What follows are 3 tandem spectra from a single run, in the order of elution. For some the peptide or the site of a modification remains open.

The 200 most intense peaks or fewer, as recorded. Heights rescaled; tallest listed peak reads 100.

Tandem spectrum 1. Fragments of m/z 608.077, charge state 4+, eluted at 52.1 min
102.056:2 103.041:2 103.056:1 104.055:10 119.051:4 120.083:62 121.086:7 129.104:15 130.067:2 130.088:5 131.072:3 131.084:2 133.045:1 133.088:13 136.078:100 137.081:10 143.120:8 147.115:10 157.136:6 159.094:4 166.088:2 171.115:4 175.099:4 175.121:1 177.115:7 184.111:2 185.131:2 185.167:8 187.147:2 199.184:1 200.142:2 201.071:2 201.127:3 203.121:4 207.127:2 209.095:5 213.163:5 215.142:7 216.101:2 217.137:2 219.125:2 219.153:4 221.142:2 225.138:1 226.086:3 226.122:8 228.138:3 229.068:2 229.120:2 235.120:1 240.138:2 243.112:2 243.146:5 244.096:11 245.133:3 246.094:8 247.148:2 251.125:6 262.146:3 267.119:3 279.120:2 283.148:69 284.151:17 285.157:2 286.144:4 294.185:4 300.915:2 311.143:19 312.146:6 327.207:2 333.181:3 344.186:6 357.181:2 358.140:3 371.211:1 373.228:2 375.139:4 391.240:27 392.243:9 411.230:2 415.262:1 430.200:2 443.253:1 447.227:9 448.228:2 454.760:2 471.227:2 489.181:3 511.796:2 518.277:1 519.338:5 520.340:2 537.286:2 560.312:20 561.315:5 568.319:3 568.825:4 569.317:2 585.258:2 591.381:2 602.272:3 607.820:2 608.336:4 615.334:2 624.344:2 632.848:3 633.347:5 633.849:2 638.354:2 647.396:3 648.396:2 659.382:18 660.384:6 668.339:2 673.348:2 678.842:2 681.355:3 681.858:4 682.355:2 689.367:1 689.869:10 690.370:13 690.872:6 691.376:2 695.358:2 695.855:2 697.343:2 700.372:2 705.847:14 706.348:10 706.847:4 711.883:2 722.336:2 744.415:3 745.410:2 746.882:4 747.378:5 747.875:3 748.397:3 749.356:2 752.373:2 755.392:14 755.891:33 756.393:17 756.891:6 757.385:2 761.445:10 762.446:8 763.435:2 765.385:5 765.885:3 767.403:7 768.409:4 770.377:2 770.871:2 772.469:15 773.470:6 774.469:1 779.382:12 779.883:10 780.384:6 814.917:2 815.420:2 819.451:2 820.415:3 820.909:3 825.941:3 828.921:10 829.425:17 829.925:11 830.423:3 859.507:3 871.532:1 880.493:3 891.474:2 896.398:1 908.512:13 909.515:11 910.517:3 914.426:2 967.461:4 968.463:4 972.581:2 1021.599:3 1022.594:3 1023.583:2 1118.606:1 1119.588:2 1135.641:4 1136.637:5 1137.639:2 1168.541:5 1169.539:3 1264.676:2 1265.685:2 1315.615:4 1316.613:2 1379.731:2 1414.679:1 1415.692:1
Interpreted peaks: imm F (120.083), imm F+i (121.086), y1-H2O (129.104), y1-NH3 (130.088), y1 (147.115), b2-H2O (225.138), b2-NH3 (226.122), b2 (243.146), y2 (262.146), internal-KPT (327.207), y3 (333.181), y4-NH3 (430.200), y4 (447.227), y4+i (448.228), y5 (560.312), y5+i (561.315), y6 (659.382), y6+i (660.384), b6 (689.367), b6+i (690.370), b6+2i (691.376), y13-NH3^2 (695.358), y13-NH3^2+i (695.855), b13^2 (705.847), b13^2+i (706.348), b13^2+2i (706.847), b14-H2O^2 (770.377), b14-NH3^2 (770.871), y7 (772.469), y7+i (773.470), y7+2i (774.469), b14^2 (779.382), b14^2+i (779.883), b14^2+2i (780.384), b15^2 (828.921), b15^2+i (829.425), b15^2+2i (829.925), b15^2+3i (830.423), y8 (871.532)
Putative peptide: NKPTFTPHVDTGDFVIVINADK as its M+1 isotope - high
Mods: none
Intensity explained: 29%
Organism: Carnobacterium divergens

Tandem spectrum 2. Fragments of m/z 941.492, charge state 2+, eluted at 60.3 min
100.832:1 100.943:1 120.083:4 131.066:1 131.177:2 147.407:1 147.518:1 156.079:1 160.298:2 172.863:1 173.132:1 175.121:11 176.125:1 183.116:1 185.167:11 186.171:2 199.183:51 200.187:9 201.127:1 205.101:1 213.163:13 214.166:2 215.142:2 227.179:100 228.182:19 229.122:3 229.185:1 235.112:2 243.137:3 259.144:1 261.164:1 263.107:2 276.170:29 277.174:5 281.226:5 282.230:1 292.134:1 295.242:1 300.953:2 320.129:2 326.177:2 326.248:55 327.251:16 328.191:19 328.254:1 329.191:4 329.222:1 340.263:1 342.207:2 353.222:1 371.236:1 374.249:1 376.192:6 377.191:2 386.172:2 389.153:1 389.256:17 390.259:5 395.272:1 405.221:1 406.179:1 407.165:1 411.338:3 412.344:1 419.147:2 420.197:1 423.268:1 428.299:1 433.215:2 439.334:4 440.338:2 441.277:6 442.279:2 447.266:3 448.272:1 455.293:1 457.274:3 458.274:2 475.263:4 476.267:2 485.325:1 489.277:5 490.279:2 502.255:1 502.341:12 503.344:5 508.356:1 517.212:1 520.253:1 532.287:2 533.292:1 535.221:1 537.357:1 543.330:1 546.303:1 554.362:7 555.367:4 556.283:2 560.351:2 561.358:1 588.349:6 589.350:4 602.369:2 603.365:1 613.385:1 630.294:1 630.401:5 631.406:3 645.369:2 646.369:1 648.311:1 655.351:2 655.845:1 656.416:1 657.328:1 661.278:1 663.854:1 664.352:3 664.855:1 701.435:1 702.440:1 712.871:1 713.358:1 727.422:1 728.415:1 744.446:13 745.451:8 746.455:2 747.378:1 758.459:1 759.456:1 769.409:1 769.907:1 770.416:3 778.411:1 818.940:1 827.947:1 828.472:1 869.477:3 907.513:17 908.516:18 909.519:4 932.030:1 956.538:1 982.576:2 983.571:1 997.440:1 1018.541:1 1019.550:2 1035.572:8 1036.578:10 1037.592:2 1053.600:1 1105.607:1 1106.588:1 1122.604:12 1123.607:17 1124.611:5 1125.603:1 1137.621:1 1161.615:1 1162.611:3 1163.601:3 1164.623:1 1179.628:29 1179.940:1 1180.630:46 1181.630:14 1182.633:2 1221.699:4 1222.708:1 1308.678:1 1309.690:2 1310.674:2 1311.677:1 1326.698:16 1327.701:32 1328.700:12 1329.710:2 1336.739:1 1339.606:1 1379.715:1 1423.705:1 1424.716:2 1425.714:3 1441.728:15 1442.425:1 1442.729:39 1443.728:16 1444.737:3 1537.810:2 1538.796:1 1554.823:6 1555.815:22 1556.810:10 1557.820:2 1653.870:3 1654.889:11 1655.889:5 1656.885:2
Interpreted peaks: y1 (156.079), a2 (215.142), b2 (243.137), y3 (386.172), y5 (556.283), y6 (657.328), b6 (661.278), y7 (770.416), y8 (869.477), y9 (982.576), y9+i (983.571), y10 (1053.600), y12 (1221.699), y12+i (1222.708), b13-H2O (1308.678), b13 (1326.698), y13 (1336.739)
Putative peptide: IESTDDPAAIVLTGITEH - moderate

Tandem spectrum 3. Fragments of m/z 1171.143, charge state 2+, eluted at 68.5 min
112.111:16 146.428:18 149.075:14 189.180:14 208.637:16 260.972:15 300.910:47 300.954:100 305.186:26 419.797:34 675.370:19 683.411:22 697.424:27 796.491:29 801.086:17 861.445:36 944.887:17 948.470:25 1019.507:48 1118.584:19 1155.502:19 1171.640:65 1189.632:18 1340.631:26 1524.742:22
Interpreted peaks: y3 (305.186), y6 (675.370), b6 (697.424), b7 (796.491), y8 (861.445), y9 (948.470), y10 (1019.507), y11 (1118.584), y12 (1189.632)
Putative peptide: IVLLEEVLNEAVASAN(+0.98)EQISAK - high
Mods: deamidation on N16
Intensity explained: 35%
Organism: Carnobacterium divergens

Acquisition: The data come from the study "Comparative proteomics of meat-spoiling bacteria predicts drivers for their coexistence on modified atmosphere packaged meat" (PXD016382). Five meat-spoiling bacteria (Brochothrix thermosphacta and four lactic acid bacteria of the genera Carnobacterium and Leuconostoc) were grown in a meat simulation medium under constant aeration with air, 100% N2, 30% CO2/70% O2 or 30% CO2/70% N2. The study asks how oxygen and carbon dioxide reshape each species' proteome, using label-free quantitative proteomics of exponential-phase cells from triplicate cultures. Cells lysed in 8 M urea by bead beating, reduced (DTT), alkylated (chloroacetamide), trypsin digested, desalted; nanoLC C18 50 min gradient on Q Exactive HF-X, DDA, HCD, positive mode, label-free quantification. Conditions of this sample: material: bacterial cells; medium: meat simulation medium; time: exponential growth phase. Digested with trypsin. Precursors were fragmented using HCD; instrument: Q Exactive HF-X.